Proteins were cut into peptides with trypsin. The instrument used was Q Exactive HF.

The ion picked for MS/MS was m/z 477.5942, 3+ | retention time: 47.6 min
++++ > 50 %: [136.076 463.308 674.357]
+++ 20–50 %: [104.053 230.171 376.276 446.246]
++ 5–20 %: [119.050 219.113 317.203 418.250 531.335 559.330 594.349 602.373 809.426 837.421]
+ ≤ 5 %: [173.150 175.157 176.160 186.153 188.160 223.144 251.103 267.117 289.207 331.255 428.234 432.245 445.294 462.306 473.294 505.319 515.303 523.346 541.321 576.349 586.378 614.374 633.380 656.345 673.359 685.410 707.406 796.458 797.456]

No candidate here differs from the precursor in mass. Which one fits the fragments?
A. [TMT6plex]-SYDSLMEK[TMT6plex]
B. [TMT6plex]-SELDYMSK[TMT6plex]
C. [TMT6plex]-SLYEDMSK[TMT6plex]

B; [TMT6plex]-SELDYMSK[TMT6plex]. The b and y ions that match come to 3 for A, 8 for B and 5 for C.

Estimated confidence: very strong, 99%
Annotated peaks:
- imm M, 104.053
- imm Y, 136.076
- tag ion, 230.171
- a1, 289.207
- b1, 317.203
- y1, 376.276
- a2, 418.250
- b2-H2O, 428.234
- y2-H2O, 445.294
- b2, 446.246
- y2, 463.308
- a3, 531.335
- b3-H2O, 541.321
- b3, 559.330
- y3, 594.349
- b4-H2O, 656.345
- b4, 674.357
- a5, 809.426
- b5, 837.421